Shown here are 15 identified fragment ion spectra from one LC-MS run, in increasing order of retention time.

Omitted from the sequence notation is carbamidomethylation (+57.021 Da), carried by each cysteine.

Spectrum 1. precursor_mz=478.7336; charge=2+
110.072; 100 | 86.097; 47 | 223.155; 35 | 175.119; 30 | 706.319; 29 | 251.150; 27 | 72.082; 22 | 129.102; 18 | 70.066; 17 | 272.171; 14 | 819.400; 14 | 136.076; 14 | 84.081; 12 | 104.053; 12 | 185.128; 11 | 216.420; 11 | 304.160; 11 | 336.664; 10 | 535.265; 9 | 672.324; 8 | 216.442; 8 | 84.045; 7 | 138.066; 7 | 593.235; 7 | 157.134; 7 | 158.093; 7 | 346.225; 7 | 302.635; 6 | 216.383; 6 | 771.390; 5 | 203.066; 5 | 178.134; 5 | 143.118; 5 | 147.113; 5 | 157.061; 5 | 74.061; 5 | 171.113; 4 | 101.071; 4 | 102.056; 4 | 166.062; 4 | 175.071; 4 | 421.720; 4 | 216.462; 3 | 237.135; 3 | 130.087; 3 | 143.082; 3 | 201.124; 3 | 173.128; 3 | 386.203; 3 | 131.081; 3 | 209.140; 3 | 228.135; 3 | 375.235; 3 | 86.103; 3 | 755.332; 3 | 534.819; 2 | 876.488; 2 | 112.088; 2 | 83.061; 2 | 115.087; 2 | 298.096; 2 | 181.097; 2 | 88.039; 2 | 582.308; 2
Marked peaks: 110.072 is imm. H, 86.097 is imm. L/I, 223.155 is a2, 175.119 is y1, 706.319 is y5, 251.150 is b2, 819.400 is y6, 304.160 is y2, 84.045 is imm. E-H2O, 593.235 is y4, 158.093 is y1-NH3, 346.225 is b3-H2O, 102.056 is imm. E, 112.088 is imm. R-NH3
Top candidate: HLLCEER
Confidence in the match: firm, 99%

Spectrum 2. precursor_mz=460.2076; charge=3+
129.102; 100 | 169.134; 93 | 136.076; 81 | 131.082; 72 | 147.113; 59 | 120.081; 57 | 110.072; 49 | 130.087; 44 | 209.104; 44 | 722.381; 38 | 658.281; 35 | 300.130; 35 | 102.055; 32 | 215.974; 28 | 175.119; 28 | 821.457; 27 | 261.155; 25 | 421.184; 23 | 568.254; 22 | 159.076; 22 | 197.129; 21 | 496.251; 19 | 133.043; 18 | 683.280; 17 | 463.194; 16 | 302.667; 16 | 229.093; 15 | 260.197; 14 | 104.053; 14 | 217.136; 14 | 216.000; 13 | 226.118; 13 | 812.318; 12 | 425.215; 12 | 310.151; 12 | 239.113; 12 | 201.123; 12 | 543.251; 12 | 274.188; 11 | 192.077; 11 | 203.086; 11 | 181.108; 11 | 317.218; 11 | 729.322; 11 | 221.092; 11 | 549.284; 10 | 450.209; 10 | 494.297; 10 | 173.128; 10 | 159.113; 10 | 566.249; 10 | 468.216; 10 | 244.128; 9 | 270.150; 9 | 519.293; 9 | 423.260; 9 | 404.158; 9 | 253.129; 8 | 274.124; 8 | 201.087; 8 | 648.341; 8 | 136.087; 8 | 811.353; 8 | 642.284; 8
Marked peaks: 129.102 is y1-H2O, 131.082 is y2^2+, 147.113 is y1, 120.081 is imm. F, 110.072 is imm. H, 130.087 is y1-NH3, 102.055 is imm. E, 261.155 is y2, 421.184 is y3, 568.254 is y4, 159.076 is b2, 133.043 is imm. C(cam), 683.280 is y5, 812.318 is y6, 310.151 is int. AHT, 549.284 is b6-H2O, 450.209 is b5-H2O, 566.249 is y9-H2O^2+, 468.216 is b5, 244.128 is y2-NH3, 404.158 is y3-NH3, 811.353 is b8
Top candidate: SAAHTVEDFCNK
Confidence in the match: firm, 99%
Probable second peptide in the scan: PVNNAYIK, 2+, precursor 459.76. Ions: 197.129 is b2, 260.197 is y2, 423.260 is y3, 425.215 is b4, 494.297 is y4, 496.251 is b5, 722.381 is y6

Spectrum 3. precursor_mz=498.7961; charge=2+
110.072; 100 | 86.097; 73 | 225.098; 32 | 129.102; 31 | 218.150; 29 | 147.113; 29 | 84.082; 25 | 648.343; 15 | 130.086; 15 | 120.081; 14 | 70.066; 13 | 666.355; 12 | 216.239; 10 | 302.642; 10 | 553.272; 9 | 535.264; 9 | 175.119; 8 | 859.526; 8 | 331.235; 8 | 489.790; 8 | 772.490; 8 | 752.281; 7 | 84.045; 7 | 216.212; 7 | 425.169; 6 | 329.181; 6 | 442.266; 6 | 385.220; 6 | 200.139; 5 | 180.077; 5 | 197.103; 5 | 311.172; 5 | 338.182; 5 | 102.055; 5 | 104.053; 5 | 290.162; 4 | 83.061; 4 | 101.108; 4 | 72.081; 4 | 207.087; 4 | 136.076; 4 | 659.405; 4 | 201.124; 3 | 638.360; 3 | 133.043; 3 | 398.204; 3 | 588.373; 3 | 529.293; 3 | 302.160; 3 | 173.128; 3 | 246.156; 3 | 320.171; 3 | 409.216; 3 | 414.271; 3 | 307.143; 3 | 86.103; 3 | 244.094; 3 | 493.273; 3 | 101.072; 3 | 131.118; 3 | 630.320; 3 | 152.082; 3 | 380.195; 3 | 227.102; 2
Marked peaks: 110.072 is imm. H, 86.097 is imm. L/I, 225.098 is b2, 129.102 is y1-H2O, 218.150 is y2, 147.113 is y1, 84.082 is imm. K-NH3, 648.343 is b7-H2O, 130.086 is y1-NH3, 666.355 is b7, 553.272 is b6, 535.264 is b6-H2O, 859.526 is y9, 331.235 is y3, 489.790 is parent-H2O^2+, 772.490 is y8, 329.181 is int. SIAG, 200.139 is y2-H2O, 197.103 is a2, 338.182 is b3, 101.108 is imm. K, 207.087 is b2-H2O, 659.405 is y7, 201.124 is y2-NH3, 638.360 is a7, 588.373 is y6, 320.171 is b3-H2O, 409.216 is b4
Top candidate: HSIAGSLIAK
Confidence in the match: firm, 99%

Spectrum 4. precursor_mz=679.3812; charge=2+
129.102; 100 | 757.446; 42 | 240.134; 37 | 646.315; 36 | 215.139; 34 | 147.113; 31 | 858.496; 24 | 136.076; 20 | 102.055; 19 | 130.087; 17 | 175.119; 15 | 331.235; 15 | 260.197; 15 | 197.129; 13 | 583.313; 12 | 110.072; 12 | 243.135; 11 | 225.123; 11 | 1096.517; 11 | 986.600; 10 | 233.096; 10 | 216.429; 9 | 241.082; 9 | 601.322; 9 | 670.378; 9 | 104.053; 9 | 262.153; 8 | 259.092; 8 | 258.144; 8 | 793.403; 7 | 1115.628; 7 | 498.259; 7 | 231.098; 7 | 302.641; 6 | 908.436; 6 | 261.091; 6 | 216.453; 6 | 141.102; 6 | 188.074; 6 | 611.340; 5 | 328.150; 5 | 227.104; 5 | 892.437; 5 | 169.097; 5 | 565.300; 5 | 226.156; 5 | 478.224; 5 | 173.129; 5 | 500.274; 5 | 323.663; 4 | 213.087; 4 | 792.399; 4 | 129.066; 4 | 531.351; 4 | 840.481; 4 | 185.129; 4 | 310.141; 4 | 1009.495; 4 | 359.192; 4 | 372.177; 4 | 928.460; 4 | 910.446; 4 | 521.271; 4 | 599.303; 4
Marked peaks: 129.102 is y1-H2O, 757.446 is y7, 215.139 is a2, 147.113 is y1, 858.496 is y8, 102.055 is a1, 130.087 is y1-NH3, 331.235 is y3, 260.197 is y2, 583.313 is b5-H2O, 243.135 is b2, 225.123 is b2-H2O, 986.600 is y9, 601.322 is b5, 670.378 is parent-H2O^2+, 1115.628 is y10, 498.259 is int. PETVA, 611.340 is int. PETVAL, 328.150 is int. TPE, 500.274 is b4, 531.351 is y5, 840.481 is y8-H2O, 310.141 is int. TPE-H2O, 359.192 is int. EKT, 372.177 is b3, 928.460 is b8, 910.446 is b8-H2O
Top candidate: ELEKTPETVALK
Confidence in the match: firm, 99%

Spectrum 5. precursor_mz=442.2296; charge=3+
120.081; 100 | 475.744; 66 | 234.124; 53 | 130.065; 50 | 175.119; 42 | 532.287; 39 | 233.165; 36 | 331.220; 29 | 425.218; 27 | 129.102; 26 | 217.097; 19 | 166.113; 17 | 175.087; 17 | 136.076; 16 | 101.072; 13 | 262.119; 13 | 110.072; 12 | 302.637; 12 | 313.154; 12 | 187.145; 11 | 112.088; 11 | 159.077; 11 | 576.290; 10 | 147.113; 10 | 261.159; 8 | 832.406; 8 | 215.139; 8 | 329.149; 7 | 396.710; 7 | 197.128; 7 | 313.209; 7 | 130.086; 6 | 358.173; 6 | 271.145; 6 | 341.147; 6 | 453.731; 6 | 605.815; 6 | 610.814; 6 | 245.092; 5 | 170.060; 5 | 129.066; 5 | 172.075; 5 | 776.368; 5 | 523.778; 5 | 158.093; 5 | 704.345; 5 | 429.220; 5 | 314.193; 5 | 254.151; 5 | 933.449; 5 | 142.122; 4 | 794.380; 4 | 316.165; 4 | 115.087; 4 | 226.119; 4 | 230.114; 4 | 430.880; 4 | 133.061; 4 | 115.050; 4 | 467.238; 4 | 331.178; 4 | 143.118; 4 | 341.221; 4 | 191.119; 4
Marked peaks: 120.081 is imm. F, 475.744 is y8^2+, 234.124 is a2, 175.119 is y1, 532.287 is y9^2+, 233.165 is int. FI-CO, 331.220 is y2, 425.218 is y7^2+, 166.113 is y2^2+, 101.072 is imm. Q, 262.119 is b2, 187.145 is int. IT-CO, 112.088 is imm. R-NH3, 159.077 is int. TG, 576.290 is y4-NH3, 261.159 is int. FI, 832.406 is y7-NH3, 215.139 is int. IT, 396.710 is y6^2+, 197.128 is int. IT-H2O, 313.209 is y2-H2O, 358.173 is b3-NH3, 605.815 is y10^2+, 245.092 is b2-NH3, 129.066 is int. GA, 523.778 is y9-NH3^2+, 158.093 is y1-NH3, 704.345 is y5-NH3, 429.220 is y3-NH3, 314.193 is y2-NH3, 933.449 is y8-NH3, 230.114 is int. TGA
Top candidate: NFITGAQFDRR
Confidence in the match: firm, 99%

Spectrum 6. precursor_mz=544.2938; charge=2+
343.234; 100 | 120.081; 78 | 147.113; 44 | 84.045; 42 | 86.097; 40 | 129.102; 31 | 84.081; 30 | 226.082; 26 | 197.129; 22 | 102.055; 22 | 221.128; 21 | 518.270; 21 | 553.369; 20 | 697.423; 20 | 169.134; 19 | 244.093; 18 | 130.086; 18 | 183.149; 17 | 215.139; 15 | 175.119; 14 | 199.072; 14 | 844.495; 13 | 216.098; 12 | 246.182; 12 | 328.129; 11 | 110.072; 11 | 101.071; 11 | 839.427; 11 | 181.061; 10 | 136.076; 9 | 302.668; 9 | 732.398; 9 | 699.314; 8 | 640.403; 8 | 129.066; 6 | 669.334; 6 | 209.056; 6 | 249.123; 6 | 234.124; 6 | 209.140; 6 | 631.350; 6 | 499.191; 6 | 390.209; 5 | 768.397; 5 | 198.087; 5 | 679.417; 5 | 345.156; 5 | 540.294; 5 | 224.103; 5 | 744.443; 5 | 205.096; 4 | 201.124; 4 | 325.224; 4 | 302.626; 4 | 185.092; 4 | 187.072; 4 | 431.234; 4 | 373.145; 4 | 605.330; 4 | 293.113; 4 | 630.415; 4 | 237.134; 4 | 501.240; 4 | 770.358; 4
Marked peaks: 343.234 is y3, 120.081 is imm. F, 147.113 is y1, 84.045 is imm. E-H2O, 86.097 is imm. L/I, 129.102 is y1-H2O, 84.081 is imm. K-NH3, 226.082 is b2-H2O, 197.129 is int. PV, 102.055 is a1, 553.369 is y5, 697.423 is y7, 169.134 is int. PV-CO, 244.093 is b2, 130.086 is y1-NH3, 844.495 is y8, 216.098 is a2, 246.182 is y2, 640.403 is y6, 679.417 is y7-H2O, 205.096 is int. FG, 325.224 is y3-H2O, 185.092 is int. SP
Top candidate: ENFGSPIPVK
Confidence in the match: firm, 99%

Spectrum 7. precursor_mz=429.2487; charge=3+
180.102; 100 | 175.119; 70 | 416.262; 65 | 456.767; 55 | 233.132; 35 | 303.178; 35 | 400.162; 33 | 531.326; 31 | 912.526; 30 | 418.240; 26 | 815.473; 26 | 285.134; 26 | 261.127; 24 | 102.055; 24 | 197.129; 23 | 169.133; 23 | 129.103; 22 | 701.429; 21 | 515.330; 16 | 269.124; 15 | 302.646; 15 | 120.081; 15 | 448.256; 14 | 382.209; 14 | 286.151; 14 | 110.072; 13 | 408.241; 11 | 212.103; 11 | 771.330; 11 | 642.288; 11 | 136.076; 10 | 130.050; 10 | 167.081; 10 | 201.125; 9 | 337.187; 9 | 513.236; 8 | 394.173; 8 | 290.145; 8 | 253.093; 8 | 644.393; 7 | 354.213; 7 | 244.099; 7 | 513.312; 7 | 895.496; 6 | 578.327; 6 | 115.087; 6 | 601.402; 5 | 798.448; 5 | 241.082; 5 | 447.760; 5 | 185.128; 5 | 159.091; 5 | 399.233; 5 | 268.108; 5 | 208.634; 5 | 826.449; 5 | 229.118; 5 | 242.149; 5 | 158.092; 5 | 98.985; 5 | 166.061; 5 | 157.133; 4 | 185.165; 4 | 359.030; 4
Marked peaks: 175.119 is y1, 456.767 is y8^2+, 233.132 is a2, 531.326 is y4, 912.526 is y8, 418.240 is y3, 815.473 is y7, 261.127 is b2, 197.129 is b2-CH4SO, 701.429 is y6, 269.124 is int. PNG, 448.256 is y8-NH3^2+, 382.209 is int. IPNG, 408.241 is y7^2+, 290.145 is y2, 513.312 is y9^2+, 895.496 is y8-NH3, 578.327 is b6-CH4SO, 798.448 is y7-NH3, 447.760 is y8-H2O^2+, 399.233 is y7-H2O^2+, 158.092 is y1-NH3
Top candidate: LM[Oxidation]IPNGLIKDR
Confidence in the match: firm, 99%

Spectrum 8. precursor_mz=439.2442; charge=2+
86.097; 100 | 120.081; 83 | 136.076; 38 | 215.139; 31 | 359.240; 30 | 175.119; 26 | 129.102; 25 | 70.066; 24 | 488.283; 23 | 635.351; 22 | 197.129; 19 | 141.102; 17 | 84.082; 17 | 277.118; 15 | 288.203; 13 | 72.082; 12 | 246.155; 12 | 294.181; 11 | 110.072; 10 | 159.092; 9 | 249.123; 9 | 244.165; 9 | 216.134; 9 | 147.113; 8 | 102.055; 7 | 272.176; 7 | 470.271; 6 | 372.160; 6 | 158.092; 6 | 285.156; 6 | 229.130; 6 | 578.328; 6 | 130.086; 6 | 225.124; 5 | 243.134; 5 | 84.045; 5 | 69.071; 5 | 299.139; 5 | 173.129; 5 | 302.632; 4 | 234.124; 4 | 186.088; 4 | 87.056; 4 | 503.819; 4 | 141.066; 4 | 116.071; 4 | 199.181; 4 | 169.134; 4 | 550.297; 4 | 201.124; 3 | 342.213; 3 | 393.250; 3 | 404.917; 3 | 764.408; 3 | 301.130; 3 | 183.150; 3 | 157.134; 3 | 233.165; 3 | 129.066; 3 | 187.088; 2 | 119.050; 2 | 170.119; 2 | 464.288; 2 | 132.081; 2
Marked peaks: 86.097 is imm. L/I, 120.081 is imm. F, 215.139 is a2, 359.240 is y3, 175.119 is y1, 488.283 is y4, 635.351 is y5, 277.118 is int. FE, 246.155 is y2, 249.123 is int. FE-CO, 102.055 is a1, 470.271 is y4-H2O, 158.092 is y1-NH3, 229.130 is y2-NH3, 225.124 is b2-H2O, 243.134 is b2, 84.045 is imm. E-H2O, 342.213 is y3-NH3
Top candidate: ELFELAR
Confidence in the match: firm, 99%

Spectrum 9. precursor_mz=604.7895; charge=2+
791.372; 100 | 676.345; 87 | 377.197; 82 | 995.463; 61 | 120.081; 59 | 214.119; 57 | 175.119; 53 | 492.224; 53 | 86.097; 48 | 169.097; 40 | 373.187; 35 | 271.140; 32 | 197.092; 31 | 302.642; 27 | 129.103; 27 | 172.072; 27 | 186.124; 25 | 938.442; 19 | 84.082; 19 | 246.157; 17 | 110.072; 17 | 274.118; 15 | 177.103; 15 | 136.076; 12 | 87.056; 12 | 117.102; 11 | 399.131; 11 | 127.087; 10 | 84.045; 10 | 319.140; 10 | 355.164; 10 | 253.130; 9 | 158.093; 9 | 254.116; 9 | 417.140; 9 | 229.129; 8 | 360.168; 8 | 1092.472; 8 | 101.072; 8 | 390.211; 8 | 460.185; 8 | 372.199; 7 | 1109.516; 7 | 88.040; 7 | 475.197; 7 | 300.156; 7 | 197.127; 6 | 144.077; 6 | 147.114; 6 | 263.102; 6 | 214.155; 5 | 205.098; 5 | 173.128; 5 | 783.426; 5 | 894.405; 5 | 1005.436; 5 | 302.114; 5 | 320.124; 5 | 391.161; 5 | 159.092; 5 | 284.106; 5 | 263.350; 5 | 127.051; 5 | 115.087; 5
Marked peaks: 791.372 is y7, 676.345 is y6, 377.197 is y3, 995.463 is y9, 120.081 is imm. F, 214.119 is b2, 175.119 is y1, 492.224 is y4, 86.097 is imm. L/I, 271.140 is b3, 197.092 is b2-NH3, 172.072 is int. NG, 186.124 is a2, 938.442 is y8, 246.157 is y2, 177.103 is int. GF-CO, 87.056 is imm. N, 319.140 is int. NGF, 253.130 is b3-H2O, 158.093 is y1-NH3, 254.116 is b3-NH3, 229.129 is y2-NH3, 360.168 is y3-NH3, 1092.472 is y10-NH3, 88.040 is imm. D, 475.197 is y4-NH3, 300.156 is int. DAI, 144.077 is int. NG-CO, 263.102 is int. FD, 205.098 is int. GF, 320.124 is int. GFD, 391.161 is int. GFDA
Top candidate: VNGFDAIDMAR
Confidence in the match: firm, 99%

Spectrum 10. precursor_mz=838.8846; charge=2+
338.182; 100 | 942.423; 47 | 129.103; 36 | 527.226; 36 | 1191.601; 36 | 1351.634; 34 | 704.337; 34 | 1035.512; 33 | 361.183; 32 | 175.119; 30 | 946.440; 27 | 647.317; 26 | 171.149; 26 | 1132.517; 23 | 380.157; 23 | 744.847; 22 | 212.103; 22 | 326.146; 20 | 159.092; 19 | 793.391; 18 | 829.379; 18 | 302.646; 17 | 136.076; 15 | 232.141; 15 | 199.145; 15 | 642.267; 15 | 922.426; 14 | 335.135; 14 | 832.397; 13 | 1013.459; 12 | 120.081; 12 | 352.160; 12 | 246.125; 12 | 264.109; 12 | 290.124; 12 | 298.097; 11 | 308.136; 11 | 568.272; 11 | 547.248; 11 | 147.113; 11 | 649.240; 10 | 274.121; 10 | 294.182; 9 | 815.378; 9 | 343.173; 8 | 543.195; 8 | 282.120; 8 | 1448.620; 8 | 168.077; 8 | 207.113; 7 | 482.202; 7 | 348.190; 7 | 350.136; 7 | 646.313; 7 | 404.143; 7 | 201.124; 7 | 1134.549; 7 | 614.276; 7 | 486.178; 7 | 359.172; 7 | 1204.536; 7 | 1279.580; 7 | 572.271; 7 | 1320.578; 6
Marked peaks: 1191.601 is y11, 1351.634 is y12, 1035.512 is y9, 361.183 is y3, 175.119 is y1, 744.847 is y13^2+, 326.146 is b3, 793.391 is y7, 232.141 is y2, 642.267 is b6, 922.426 is y8, 1013.459 is b9-H2O, 120.081 is imm. F, 308.136 is b3-H2O, 547.248 is y5, 343.173 is y3-H2O, 543.195 is b5, 646.313 is y6, 614.276 is a6, 486.178 is b4
Top candidate: STHCGVLEFVADEGR
Confidence in the match: good, 90%

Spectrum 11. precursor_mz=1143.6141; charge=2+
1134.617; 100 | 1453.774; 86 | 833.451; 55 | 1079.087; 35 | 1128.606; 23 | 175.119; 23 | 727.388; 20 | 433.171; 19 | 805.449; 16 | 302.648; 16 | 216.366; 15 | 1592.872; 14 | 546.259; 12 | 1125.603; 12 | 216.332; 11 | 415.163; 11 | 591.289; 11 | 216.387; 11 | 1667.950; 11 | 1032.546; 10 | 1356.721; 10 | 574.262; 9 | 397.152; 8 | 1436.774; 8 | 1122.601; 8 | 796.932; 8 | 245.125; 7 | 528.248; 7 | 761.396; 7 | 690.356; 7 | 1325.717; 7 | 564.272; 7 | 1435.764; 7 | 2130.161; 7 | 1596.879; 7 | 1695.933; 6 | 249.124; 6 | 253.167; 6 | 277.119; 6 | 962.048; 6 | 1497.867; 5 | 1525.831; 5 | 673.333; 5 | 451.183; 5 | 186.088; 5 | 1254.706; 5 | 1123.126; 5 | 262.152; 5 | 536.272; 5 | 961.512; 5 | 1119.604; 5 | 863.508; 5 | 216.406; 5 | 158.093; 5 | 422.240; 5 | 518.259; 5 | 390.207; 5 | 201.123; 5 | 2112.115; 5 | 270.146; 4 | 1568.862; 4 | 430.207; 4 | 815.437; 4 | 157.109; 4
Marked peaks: 1134.617 is parent-H2O^2+, 1453.774 is y15, 833.451 is b7, 1079.087 is y21^2+, 175.119 is y1, 727.388 is y15^2+, 433.171 is b4-H2O, 805.449 is y16^2+, 1592.872 is y16-NH3, 546.259 is b5-H2O, 591.289 is y6, 1667.950 is a16, 1032.546 is y11, 1356.721 is y14, 574.262 is y6-NH3, 1436.774 is y15-NH3, 796.932 is y16-NH3^2+, 245.125 is y2-NH3, 761.396 is y8, 690.356 is y7, 1325.717 is b12, 564.272 is b5, 1435.764 is y15-H2O, 1596.879 is b15, 1695.933 is b16, 249.124 is a2, 277.119 is b2, 962.048 is y19^2+, 1525.831 is b14, 673.333 is y7-NH3, 451.183 is b4, 186.088 is int. GQ, 1254.706 is b11, 262.152 is y2, 536.272 is a5, 961.512 is y10, 158.093 is y1-NH3, 422.240 is int. PPQV, 390.207 is y3, 201.123 is int. SI, 2112.115 is b21, 430.207 is y4-NH3, 815.437 is b7-H2O, 157.109 is y1-H2O
Top candidate: EFSSIIRPPQVASLAVGSGQSR
Confidence in the match: firm, 99%

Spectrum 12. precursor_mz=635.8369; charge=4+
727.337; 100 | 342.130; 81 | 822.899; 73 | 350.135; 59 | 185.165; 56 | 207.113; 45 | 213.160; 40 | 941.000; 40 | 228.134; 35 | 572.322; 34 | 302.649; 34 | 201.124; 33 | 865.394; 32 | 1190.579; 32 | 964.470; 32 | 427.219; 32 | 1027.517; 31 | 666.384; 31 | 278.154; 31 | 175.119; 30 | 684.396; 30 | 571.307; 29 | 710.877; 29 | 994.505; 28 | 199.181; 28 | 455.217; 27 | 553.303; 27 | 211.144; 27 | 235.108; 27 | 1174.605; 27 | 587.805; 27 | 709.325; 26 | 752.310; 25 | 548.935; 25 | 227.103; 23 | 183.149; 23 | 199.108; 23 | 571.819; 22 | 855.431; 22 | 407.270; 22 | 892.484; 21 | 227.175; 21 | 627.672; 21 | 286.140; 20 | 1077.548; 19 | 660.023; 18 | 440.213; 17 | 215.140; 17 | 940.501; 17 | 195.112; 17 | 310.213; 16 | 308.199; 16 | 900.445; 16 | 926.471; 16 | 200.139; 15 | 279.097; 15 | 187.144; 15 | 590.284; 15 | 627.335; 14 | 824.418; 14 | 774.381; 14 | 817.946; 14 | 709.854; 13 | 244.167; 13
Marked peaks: 727.337 is y7, 342.130 is int. PED, 822.899 is y15^2+, 1190.579 is y11, 1027.517 is y10, 666.384 is b7-H2O, 684.396 is b7, 571.307 is b6, 199.181 is a2, 455.217 is int. PEDI, 553.303 is b6-H2O, 235.108 is y4-NH3^2+, 709.325 is y7-H2O, 548.935 is y15^3+, 855.431 is y8, 227.175 is b2, 310.213 is int. LVP, 926.471 is y9, 774.381 is y14^2+, 709.854 is y13^2+
Top candidate: LLDAGTLLVPEDIYTAKPGSHSDK
Confidence in the match: good, 90%

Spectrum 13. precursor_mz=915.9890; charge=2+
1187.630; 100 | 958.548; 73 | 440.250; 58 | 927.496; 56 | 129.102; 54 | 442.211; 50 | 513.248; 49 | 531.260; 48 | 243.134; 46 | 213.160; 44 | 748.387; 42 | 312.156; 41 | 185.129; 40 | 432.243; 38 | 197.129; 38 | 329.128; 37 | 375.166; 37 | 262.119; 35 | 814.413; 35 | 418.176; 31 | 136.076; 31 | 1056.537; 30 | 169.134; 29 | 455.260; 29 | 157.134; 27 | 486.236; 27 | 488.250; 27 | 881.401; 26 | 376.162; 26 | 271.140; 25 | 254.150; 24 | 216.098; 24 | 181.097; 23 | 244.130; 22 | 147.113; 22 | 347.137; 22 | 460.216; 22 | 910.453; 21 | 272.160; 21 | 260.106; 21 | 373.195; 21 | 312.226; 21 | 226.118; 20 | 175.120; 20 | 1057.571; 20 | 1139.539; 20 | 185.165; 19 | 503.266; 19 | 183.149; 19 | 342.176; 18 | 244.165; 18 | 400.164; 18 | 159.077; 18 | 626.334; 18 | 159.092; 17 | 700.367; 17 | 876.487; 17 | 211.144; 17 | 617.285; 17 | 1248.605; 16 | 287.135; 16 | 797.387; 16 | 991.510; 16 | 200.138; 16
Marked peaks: 1187.630 is y10, 440.250 is int. PVDK, 513.248 is b6-H2O, 531.260 is b6, 243.134 is y2-H2O, 748.387 is y6, 312.156 is int. PVD, 185.129 is b2, 375.166 is int. PYN, 136.076 is imm. Y, 157.134 is a2, 488.250 is int. PYNI, 254.150 is b3-H2O, 216.098 is int. SAG, 347.137 is int. SAGM, 272.160 is b3, 260.106 is int. AGM, 503.266 is a6, 244.165 is a3, 626.334 is b7-H2O, 700.367 is int. PVDKPY, 876.487 is y7, 287.135 is int. ASAG, 991.510 is y8
Top candidate: IASAGMLPVDKPYNIEL
Confidence in the match: good, 90%

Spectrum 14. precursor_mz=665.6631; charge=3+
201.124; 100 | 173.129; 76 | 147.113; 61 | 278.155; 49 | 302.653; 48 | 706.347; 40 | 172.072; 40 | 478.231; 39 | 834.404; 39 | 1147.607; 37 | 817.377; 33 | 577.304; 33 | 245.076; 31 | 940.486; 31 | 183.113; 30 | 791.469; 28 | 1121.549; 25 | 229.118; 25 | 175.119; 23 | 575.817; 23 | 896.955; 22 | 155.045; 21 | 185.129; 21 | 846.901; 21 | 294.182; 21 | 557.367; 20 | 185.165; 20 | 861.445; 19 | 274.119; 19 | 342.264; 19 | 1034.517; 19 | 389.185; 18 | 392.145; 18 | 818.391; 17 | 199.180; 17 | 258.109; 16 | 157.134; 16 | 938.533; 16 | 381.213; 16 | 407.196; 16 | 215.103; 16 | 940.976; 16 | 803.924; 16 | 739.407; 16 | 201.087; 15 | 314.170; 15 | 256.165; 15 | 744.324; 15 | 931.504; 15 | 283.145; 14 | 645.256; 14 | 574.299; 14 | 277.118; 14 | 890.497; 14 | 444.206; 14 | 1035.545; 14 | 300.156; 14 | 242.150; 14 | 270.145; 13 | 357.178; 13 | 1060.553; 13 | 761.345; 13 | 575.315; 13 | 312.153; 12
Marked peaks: 147.113 is y1, 278.155 is y2, 706.347 is y6, 172.072 is b2, 478.231 is y4, 834.404 is y7, 817.377 is y7-NH3, 577.304 is y5, 1121.549 is y10, 155.045 is b2-NH3, 1034.517 is y9, 389.185 is y3-H2O, 392.145 is int. FED, 407.196 is y3, 314.170 is int. DVV, 744.324 is b7-NH3, 645.256 is b6-NH3, 300.156 is int. EVA, 357.178 is int. QEV, 761.345 is b7
Top candidate: GNFEDVVLSSLQEVAEMK
Confidence in the match: firm, 99%

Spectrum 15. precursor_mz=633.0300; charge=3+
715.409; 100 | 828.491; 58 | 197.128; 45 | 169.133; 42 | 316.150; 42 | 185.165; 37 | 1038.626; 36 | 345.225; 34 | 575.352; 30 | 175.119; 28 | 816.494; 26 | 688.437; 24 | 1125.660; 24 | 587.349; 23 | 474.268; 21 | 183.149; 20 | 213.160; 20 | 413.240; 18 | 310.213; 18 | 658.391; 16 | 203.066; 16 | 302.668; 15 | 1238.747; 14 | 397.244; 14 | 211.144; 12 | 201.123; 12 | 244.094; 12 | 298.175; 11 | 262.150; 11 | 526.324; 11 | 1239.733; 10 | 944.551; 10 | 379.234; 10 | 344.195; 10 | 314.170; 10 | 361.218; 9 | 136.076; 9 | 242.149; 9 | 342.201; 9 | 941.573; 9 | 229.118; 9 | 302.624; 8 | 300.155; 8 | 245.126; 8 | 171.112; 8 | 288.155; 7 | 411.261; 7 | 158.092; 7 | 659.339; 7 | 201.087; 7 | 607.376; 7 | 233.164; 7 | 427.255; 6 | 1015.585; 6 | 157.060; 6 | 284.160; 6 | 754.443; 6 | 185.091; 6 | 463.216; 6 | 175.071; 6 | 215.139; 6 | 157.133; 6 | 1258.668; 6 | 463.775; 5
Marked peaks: 715.409 is y7, 828.491 is y8, 197.128 is int. PV, 169.133 is int. PV-CO, 316.150 is b3, 185.165 is int. VI-CO, 1038.626 is y10, 345.225 is y3, 175.119 is y1, 1125.660 is y11, 587.349 is y5, 474.268 is y4, 183.149 is int. PI-CO, 213.160 is int. VI, 413.240 is int. IEGL, 310.213 is int. PVI, 658.391 is y6, 203.066 is b2, 1238.747 is y12, 397.244 is int. PVIS, 211.144 is int. PI, 201.123 is int. IS, 298.175 is int. ISP, 344.195 is int. FPV, 314.170 is int. AIE, 242.149 is int. LGA, 941.573 is y9, 229.118 is int. DI, 300.155 is int. IEG, 245.126 is int. FP, 171.112 is int. LG, 288.155 is a3, 411.261 is int. ISPI, 158.092 is y1-NH3, 659.339 is b6, 185.091 is int. SP, 463.216 is b4, 175.071 is a2
Top candidate: SDIFPVISPILGAIEGLR
Confidence in the match: firm, 99%

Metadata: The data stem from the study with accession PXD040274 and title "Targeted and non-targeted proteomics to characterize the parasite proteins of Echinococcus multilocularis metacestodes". The sample was obtained from Echinococcus multilocularis. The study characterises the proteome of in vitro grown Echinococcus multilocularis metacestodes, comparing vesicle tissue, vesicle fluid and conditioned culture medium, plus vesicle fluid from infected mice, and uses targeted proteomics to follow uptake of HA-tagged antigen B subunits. Vesicle tissue lysed in 8 M urea, reduced, alkylated, short SDS-PAGE, lane cut into five slices, in-gel trypsin digestion; nanoLC C18 40-min gradient on Q Exactive, data-dependent top-10 label-free acquisition. Conditions of this sample: material: metacestode vesicle tissue; method: nanoLC C18, Q Exactive, data-dependent label-free. Peptides were produced with trypsin as the protease. Note that fragmentation was by HCD.